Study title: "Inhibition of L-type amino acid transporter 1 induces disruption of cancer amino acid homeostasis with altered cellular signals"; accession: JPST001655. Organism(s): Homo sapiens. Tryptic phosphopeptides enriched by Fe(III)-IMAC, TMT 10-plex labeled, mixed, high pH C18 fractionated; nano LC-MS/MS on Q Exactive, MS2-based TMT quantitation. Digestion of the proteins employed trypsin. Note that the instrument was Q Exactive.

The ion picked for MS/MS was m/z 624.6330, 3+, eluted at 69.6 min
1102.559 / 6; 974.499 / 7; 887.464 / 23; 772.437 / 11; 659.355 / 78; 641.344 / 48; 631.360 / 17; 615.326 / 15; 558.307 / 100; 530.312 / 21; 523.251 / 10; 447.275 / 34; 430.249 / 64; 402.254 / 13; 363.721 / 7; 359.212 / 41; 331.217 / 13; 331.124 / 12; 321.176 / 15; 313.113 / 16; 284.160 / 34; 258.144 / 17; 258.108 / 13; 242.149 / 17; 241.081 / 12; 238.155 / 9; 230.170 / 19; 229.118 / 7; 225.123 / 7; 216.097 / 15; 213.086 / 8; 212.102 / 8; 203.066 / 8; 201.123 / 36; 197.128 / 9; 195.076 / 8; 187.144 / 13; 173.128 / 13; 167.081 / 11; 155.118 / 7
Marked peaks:
mz,ion
359.212,b1
430.249,b2
558.307,b3
659.355,b4
772.437,b5
887.464,b6
974.499,b7
1102.559,b8
201.123,y2-98
641.344,b4-18
331.217,a1
402.254,a2
530.312,a3
631.360,a4
203.066,int(DS)
216.097,int(SQ)
229.118,int(LD)
242.149,int(QI)
258.108,int(QE)
313.113,int(DSQ-18)
331.124,int(DSQ)
230.170,tag ion
Top hit: (+229.16)-EAQTLDSQIQETS(+79.97)I
Conf.: strong
Next best: (+229.16)-EAQTLDSQIQET(+79.97)SI [very weak]
Positional isomers that this scan does not fully resolve.
Modifications: a TMT 6/10/11-plex tag on the N-terminus and phosphorylation on S13
Monoisotopic mass: 1870.8764 Da
Mass error: +0.4 ppm
Organism: Homo sapiens
Measured neutral mass: 1870.877 Da
Residues whose order the peaks leave open: I9-I14